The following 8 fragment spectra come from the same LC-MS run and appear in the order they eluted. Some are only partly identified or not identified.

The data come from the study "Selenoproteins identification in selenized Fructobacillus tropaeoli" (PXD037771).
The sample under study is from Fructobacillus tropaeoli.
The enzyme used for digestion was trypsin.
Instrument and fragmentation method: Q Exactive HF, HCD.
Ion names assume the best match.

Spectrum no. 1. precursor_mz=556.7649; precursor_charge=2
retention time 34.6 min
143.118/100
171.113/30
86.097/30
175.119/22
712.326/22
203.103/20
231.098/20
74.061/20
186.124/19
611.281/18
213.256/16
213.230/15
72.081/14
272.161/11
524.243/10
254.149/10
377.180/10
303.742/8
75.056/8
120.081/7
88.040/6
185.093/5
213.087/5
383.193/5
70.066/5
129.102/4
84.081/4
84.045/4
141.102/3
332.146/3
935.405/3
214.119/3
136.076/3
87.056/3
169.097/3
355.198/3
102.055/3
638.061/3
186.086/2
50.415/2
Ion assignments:
175.12 y1 +R
377.18 y3 +SD
524.24 y4 +F
611.28 y5 +S
712.33 y6 +T
171.11 b2 +GI
272.16 b3 +T
254.15 b3-H2O
383.19 b4-H2O
143.12 a2
203.10 int TE-CO
213.09 int TE-H2O
231.10 int TE
332.15 int TET
74.06 T immonium
84.05 E-H2O immonium
86.10 L/I immonium
88.04 D immonium
102.06 E immonium
120.08 F immonium
Sequences that fit:
* GITETSFSDR (confidence 0.99)
Chemical formula: C46H73N13O19; Error: +0.6 ppm; Share of listed intensity explained: 74%; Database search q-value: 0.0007; Precursor neutral mass: 1111.515 Da; Residues whose order the peaks leave open: G1-I2, S8-D9

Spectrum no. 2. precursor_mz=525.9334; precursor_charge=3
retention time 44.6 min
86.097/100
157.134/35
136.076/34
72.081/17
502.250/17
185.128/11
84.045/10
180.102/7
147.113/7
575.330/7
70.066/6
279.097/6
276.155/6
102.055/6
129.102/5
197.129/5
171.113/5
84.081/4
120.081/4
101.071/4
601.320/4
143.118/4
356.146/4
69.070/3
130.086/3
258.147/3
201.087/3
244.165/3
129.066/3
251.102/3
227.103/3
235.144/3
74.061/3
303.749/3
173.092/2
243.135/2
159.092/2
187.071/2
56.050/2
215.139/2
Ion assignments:
147.11 y1 +K
74.06 y1++
276.16 y2 +E
502.25 y4 +PE
601.32 y5 +V
185.13 b2 +AL
129.10 y1-H2O
130.09 y1-NH3
258.15 y2-H2O
157.13 a2
129.07 int AG
173.09 int EA-CO
197.13 int VP
201.09 int EA
215.14 int LE-CO
227.10 int PE
243.14 int LE
356.15 int PEE
70.07 P immonium
72.08 V immonium
84.05 E-H2O immonium
84.08 K-NH3 immonium
86.10 L/I immonium
101.07 Q immonium
102.06 E immonium
136.08 Y immonium
Sequences that fit:
* ALEEAGQLYVPEEK (confidence 0.60)
Precursor neutral mass: 1574.778 Da

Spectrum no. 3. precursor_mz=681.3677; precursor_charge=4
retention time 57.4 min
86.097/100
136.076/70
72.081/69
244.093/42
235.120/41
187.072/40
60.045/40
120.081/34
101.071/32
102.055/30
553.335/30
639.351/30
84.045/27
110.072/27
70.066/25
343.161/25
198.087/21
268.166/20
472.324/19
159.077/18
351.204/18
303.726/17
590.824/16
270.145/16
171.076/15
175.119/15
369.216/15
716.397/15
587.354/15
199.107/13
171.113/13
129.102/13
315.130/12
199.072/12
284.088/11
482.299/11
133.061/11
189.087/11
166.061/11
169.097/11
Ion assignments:
175.12 y1 +R
472.32 y4 +LIA
587.35 y5 +D
590.82 y10++
639.35 y11++ +P
199.11 b2 +TP
270.15 b3 +A
369.22 b4 +V
482.30 b5 +L
553.34 b6 +A
716.40 b7 +Y
351.20 b4-H2O
171.11 a2
159.08 int SA
169.10 int PA
187.07 int AD
235.12 int PH
244.09 int DQ
268.17 int PAV
315.13 int ADQ
343.16 int DQV
60.05 S immonium
70.07 P immonium
72.08 V immonium
84.05 Q-NH3 immonium
86.10 L/I immonium
101.07 Q immonium
110.07 H immonium
136.08 Y immonium
Sequences that fit:
* TPAVLAYAGSADQVVPHQQSIDLIAR selected as M+2 (confidence 0.90)
Chemical formula: C120H194N34O38; Share of listed intensity explained: 82%; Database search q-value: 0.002; Precursor neutral mass: 2721.442 Da (M+2 peak); Residues whose order the peaks leave open: T1-P2, A8-V15, H17-I21, L23-A25

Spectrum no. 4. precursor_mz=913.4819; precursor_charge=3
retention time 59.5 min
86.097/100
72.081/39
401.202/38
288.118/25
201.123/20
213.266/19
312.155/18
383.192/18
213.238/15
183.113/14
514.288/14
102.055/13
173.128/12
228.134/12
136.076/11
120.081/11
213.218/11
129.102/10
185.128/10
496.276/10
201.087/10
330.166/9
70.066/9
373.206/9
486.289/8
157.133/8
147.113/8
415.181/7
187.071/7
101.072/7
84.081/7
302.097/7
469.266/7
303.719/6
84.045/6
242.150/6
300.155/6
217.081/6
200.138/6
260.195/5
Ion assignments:
147.11 y1 +K
260.20 y2 +I
201.12 b2 +LS
330.17 b3 +E
401.20 b4 +A
514.29 b5 +L
129.10 y1-H2O
183.11 b2-H2O
312.16 b3-H2O
383.19 b4-H2O
496.28 b5-H2O
173.13 a2
373.21 a4
486.29 a5
157.13 int AL-CO
185.13 int AL
187.07 int GE
201.09 int EA
217.08 int SE
242.15 int QI
288.12 int SEA
300.16 int GEI
302.10 int DGE
415.18 int LDGE
72.08 V immonium
84.05 E-H2O immonium
84.08 K-NH3 immonium
86.10 L/I immonium
101.07 Q immonium
102.06 E immonium
Sequences that fit:
* LSEALLDGEITTEDVVTIGAQHGQIK selected as M+1 (confidence 0.60)
Precursor neutral mass: 2737.424 Da (M+1 peak)

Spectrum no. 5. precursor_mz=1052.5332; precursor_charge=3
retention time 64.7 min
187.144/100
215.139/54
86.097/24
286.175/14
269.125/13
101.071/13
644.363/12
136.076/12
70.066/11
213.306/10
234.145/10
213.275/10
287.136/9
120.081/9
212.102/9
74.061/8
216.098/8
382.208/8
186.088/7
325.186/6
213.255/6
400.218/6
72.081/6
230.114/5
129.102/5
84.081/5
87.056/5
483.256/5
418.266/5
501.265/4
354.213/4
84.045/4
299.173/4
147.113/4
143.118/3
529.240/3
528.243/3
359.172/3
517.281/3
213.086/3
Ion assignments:
147.11 y1 +K
74.06 y1++
234.15 y2 +S
418.27 y4 +AL
644.36 y6 +PE
215.14 b2 +TL
286.18 b3 +A
400.22 b4 +N
501.27 b5 +T
129.10 y1-H2O
382.21 b4-H2O
483.26 b5-H2O
187.14 a2
186.09 int AN
212.10 int PN
213.09 int PD
216.10 int NT
230.11 int TQ
269.13 int GPN
287.14 int ANT
299.17 int LAN
325.19 int PNL
529.24 int PDMGK
70.07 P immonium
72.08 V immonium
84.05 E-H2O immonium
84.08 K-NH3 immonium
86.10 L/I immonium
87.06 N immonium
101.07 Q immonium
120.08 F immonium
136.08 Y immonium
Sequences that fit:
* TLANTYADVFTQIGPNLYPDMGKPEALSK selected as M+1 (confidence 0.90)
Chemical formula: C142H220N34O45S; Share of listed intensity explained: 90%; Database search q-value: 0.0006; Precursor neutral mass: 3154.578 Da (M+1 peak); Residues whose order the peaks leave open: T1-L2, Y6-K23, P24-E25, A26-L27

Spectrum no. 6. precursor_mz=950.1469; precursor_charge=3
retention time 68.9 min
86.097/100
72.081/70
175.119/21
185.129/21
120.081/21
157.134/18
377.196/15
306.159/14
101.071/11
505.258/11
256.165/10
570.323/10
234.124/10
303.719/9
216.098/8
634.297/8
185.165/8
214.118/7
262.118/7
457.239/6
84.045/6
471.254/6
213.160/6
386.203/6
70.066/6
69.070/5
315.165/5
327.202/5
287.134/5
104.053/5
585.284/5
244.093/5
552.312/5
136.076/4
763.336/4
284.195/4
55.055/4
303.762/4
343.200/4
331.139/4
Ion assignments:
175.12 y1 +R
306.16 y2 +M
377.20 y3 +A
505.26 y4 +Q
634.30 y5 +E
763.34 y6 +E
185.13 b2 +AI
256.17 b3 +A
343.20 b4 +S
471.25 b5 +Q
570.32 b6 +V
552.31 b6-H2O
157.13 a2
185.17 int VI-CO
213.16 int VI
214.12 int VN
216.10 int SQ
234.12 int NF-CO
244.09 int GDA
262.12 int NF
284.20 int AVI
287.13 int ASQ
315.17 int SQV
327.20 int IVN
386.20 int ASQV
72.08 V immonium
84.05 E-H2O immonium
86.10 L/I immonium
101.07 Q immonium
104.05 M immonium
120.08 F immonium
Sequences that fit:
* AIASQVIEGDAVIVNFSQLEEEQAMR selected as M+1 (confidence 0.90)
Chemical formula: C122H199N33O43S; Share of listed intensity explained: 90%; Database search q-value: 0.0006; Precursor neutral mass: 2847.419 Da (M+1 peak); Residues whose order the peaks leave open: A1-I2, I7-E20

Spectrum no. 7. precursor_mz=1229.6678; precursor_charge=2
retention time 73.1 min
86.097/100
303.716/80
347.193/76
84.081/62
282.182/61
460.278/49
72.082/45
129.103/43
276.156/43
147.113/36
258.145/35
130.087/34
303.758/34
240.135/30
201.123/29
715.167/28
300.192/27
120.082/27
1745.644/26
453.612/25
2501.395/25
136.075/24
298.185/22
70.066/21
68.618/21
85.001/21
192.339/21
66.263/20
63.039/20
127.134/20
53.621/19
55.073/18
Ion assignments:
147.11 y1 +K
276.16 y2 +E
347.19 y3 +A
460.28 y4 +L
201.12 b2 +VT
300.19 b3 +V
129.10 y1-H2O
130.09 y1-NH3
258.15 y2-H2O
282.18 b3-H2O
70.07 P immonium
72.08 V immonium
84.08 K-NH3 immonium
86.10 L/I immonium
136.08 Y immonium
Sequences that fit:
* VTVIDLIDRPLGNYLDAELAEK selected as M+1 (confidence 0.90)
Chemical formula: C110H181N27O36; Share of listed intensity explained: 60%; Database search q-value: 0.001; Precursor neutral mass: 2457.321 Da (M+1 peak); Residues whose order the peaks leave open: V1-T2, I4-E18

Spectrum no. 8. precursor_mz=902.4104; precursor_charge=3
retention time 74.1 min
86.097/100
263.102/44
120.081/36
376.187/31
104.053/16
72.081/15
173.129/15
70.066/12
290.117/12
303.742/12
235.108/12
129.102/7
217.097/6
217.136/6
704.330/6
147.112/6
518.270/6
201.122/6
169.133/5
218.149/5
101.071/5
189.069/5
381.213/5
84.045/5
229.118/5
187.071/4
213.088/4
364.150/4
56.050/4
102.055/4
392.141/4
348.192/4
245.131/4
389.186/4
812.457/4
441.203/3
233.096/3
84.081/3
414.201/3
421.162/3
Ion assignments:
147.11 y1 +K
218.15 y2 +A
381.21 y3 +Y
518.27 y4 +H
704.33 y6 +GE
263.10 b2 +FD
376.19 b3 +L
129.10 y1-H2O
201.12 y2-NH3
235.11 a2
348.19 a3
187.07 int GE
189.07 int GM
217.14 int LM-CO
229.12 int DL
233.10 int MT
245.13 int LM
290.12 int MTG
389.19 int TGMV
392.14 int EFD
72.08 V immonium
84.05 E-H2O immonium
84.08 K-NH3 immonium
86.10 L/I immonium
101.07 Q immonium
102.06 E immonium
104.05 M immonium
120.08 F immonium
Sequences that fit:
* FDLMTGMVGEFDELQGVMGEHYAK selected as M+1 (confidence 0.90)
Chemical formula: C119H178N28O38S3; Share of listed intensity explained: 83%; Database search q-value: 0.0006; Precursor neutral mass: 2704.209 Da (M+1 peak); Residues whose order the peaks leave open: F1-D2, M4-M18, G19-E20